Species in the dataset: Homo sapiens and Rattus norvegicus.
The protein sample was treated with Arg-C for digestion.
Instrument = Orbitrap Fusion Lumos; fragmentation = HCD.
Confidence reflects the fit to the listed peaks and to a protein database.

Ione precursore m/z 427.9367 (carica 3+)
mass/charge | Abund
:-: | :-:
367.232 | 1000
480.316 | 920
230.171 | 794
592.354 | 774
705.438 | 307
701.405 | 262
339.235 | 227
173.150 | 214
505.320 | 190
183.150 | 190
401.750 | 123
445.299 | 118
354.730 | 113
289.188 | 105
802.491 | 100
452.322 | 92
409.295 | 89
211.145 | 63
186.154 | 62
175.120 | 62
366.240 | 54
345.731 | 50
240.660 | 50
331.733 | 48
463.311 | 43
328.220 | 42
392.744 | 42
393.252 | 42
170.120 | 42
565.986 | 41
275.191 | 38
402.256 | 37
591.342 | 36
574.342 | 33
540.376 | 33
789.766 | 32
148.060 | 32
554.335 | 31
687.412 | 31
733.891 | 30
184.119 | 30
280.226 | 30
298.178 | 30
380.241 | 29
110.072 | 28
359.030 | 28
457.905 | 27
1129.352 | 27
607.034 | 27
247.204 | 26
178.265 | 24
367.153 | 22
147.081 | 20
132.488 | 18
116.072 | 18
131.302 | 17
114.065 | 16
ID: (tmt)-HLPLSK(tmt)E (99%)
Mods: a TMT 6/10/11-plex tag on the N-terminus and a TMT 6/10/11-plex tag on K6
Calculated monoisotopic mass: 1280.7858 Da
Precursor mass error: +1.9 ppm
Share of listed intensity explained: 76%
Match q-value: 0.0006
Neutral mass: 1280.788 Da
Stretches of unproven order: none
Fragment ions:
  110.072 imm. H
  148.060 y1
  183.150 internal-LP-28
  184.119 b1^2+
  211.145 internal-LP
  230.171 cleaved tag
  240.660 b2^2+
  289.188 b3^2+
  298.178 internal-PLS
  339.235 a1
  345.731 b4^2+
  367.232 b1
  380.241 b5-18^2+
  392.744 y5-18^2+
  401.750 y5^2+
  445.299 internal-SK(tmt)
  452.322 a2
  480.316 b2
  505.320 y2
  574.342 y3-18
  592.354 y3
  705.438 y4
  802.491 y5